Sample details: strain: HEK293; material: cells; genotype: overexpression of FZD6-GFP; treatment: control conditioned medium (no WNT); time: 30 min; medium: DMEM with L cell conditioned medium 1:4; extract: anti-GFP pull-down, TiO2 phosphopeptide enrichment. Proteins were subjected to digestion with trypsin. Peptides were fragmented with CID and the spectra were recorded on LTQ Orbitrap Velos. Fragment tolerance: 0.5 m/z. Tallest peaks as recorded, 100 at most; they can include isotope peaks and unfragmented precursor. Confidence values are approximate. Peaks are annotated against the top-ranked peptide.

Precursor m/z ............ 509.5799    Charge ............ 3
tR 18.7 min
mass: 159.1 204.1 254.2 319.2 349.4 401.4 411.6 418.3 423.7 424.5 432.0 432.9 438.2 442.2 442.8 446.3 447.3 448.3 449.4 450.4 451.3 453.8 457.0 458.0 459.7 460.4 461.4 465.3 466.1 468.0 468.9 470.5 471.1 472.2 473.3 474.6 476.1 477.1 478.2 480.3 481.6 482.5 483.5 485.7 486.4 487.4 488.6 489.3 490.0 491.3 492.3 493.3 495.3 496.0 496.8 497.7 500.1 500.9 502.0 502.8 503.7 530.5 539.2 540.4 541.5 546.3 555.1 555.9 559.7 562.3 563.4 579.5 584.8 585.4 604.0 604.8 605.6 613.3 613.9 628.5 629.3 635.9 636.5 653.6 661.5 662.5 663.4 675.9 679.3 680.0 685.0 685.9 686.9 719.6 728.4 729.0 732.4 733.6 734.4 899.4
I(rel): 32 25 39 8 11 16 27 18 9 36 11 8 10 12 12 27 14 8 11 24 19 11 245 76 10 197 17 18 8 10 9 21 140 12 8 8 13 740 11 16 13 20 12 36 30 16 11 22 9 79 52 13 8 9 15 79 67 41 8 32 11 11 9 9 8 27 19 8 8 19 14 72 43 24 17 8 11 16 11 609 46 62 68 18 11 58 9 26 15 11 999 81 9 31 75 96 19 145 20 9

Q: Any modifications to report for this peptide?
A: Yes. The peptide carries the following: phosphorylation on S7.

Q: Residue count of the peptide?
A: It has 14 residues.

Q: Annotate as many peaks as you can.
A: y12^2 685.0, precursor-H3PO4^3 477.1, y11^2 or b6 628.5, y12^3 457.0, b9^2 491.3, y13^2 728.4, y11-H3PO4^2 579.5, y12-H3PO4^2 635.9, b12^2 662.5, y10^2 584.8, b3-H2O 254.2, b2 159.1, y5 546.3, y2 204.1, y8^2 450.4

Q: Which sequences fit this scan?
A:
1. ASISRLS[Phospho]GEQVDGK: good, 90%
2. ASIS[Phospho]RLSGEQVDGK: speculative, 10%